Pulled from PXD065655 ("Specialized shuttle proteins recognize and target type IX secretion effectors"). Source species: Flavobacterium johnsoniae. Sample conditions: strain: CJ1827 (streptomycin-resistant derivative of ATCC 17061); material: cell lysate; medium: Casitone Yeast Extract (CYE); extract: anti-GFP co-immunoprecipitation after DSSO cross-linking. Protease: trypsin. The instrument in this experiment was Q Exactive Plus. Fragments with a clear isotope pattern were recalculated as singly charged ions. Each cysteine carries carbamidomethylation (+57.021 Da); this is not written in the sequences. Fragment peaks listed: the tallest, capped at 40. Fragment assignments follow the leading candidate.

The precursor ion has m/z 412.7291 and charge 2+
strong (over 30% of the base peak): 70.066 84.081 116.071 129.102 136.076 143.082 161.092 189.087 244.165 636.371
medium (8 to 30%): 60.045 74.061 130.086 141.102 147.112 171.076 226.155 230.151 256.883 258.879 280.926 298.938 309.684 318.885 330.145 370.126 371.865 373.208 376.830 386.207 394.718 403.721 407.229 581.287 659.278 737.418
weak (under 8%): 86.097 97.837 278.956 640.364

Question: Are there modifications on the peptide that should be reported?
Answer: Negative.

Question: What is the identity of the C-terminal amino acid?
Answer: It is lysine (K).

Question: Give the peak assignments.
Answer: 147.11 y1, 244.17 y2, 407.23 y3, 636.37 y5, 737.42 y6, 189.09 b2, 581.29 b5, 129.10 y1-18, 130.09 y1-17, 226.16 y2-18, 309.68 y5-18(2+), 171.08 b2-18, 60.05 a1, 161.09 a2, 403.72 precursor-18(2+), 230.15 internal-TK, 70.07 imm. P, 74.06 imm. T, 84.08 imm. K-17, 136.08 imm. Y

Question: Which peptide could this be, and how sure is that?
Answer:
- STTKYPK - near certain, 99%

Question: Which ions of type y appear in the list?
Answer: y1, y2, y3, y5 and y6.

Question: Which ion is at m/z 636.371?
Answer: m/z 636.371 is labelled y5, which refers to the last 5 residues (TKYPK), charge 1+.

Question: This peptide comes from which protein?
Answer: Zinc protease (SAMN05444388_1068, A0A1M5PRW3), residues 649 to 655.

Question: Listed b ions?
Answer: b2 and b5.